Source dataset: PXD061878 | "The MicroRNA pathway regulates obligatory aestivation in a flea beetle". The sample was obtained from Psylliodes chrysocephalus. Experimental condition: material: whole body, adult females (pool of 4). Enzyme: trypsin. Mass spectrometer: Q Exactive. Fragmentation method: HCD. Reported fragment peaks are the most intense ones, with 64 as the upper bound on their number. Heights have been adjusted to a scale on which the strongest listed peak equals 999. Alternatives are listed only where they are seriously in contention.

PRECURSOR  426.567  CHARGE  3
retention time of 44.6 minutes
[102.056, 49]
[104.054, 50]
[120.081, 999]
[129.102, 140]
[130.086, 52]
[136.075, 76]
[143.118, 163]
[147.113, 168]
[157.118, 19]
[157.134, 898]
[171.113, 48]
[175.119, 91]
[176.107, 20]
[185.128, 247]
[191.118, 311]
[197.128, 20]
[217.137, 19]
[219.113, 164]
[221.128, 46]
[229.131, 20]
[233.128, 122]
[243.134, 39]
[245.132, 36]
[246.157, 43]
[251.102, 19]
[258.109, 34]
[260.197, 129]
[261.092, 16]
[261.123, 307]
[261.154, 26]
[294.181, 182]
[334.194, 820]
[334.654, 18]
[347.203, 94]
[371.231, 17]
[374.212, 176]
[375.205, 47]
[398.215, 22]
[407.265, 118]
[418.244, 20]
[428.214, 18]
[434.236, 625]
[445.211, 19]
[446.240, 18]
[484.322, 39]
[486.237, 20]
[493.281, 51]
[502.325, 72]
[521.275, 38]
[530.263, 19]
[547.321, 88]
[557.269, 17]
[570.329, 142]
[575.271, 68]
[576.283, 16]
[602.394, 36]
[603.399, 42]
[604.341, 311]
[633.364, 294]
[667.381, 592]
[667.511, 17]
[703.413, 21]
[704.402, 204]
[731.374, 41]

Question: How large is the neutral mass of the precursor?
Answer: Neutral mass = 3 × (m/z − 1.00728) = 1276.679 Da.

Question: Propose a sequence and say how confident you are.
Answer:
* FGLGAEVGISTAR: secure

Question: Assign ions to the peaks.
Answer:
- 102.056: Imm-E
- 120.081: Imm-F
- 175.119: y1
- 229.131: y2-NH3
- 246.157: y2
- 258.109: int GAE
- 347.203: y3
- 375.205: b4
- 418.244: a5
- 434.236: y4
- 446.240: b5
- 547.321: y5
- 557.269: b6-H2O
- 604.341: y6
- 703.413: y7
- 731.374: b8

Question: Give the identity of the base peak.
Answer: m/z: 120.081 | Ion: Imm-F | Description: the immonium ion of phenylalanine